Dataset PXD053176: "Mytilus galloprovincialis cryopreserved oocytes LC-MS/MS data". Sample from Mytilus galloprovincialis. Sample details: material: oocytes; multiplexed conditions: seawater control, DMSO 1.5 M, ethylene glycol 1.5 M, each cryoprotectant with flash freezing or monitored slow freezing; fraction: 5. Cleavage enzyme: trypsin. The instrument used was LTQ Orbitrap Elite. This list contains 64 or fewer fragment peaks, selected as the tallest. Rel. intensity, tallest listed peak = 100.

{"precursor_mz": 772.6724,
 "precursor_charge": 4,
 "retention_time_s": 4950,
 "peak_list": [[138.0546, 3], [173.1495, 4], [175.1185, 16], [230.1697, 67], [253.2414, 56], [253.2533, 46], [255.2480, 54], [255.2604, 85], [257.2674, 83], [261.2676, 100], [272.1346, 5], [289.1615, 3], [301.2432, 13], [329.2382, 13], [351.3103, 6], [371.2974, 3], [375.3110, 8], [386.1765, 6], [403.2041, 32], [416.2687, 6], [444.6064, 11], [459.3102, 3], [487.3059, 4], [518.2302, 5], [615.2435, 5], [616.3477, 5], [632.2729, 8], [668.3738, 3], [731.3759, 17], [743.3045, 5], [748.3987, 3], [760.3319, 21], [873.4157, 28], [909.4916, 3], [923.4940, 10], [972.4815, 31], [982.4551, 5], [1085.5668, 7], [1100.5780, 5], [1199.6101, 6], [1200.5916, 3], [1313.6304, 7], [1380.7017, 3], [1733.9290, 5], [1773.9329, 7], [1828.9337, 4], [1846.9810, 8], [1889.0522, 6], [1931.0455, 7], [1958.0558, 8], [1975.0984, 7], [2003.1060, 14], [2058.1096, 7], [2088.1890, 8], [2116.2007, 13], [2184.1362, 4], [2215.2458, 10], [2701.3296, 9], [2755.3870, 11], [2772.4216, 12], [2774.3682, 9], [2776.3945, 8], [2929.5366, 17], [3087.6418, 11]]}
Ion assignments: {"y1": 175.1185, "y2": 289.1615, "y3": 403.2041, "y4": 518.2302, "y5": 632.2729, "y6": 760.3319, "y7": 873.4157, "y8": 972.4815, "y9": 1085.5668, "y10": 1199.6101, "b1": 329.2382, "b2": 416.2687, "b3": 487.3059, "b4": 616.3477, "b5": 731.3759, "b12": 1889.0522, "b13": 2003.1060, "b13+++": 668.3738, "b14": 2116.2007, "b15": 2215.2458, "y2-NH3": 272.1346, "y3-NH3": 386.1765, "y5-NH3": 615.2435, "y6-NH3": 743.3045, "a1": 301.2432, "a3": 459.3102, "a14": 2088.1890, "tag ion": 230.1697}
Leading candidate: (tmt)-VSAEDK(tmt)GTGNK(tmt)NNIVIQNDNNR 99%
Mods: a TMT 6/10/11-plex tag on the N-terminus, a TMT 6/10/11-plex tag on K6 and a TMT 6/10/11-plex tag on K11; Molecular formula: C120[13C]12H222N37[15N]3O44; Calculated monoisotopic mass: 3086.6677 Da; Matched intensity: 36%; Backbone bonds with an ion: 15 of 21; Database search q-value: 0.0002; Observed mass: 3086.660 Da; Stretches of unproven order: K6-N12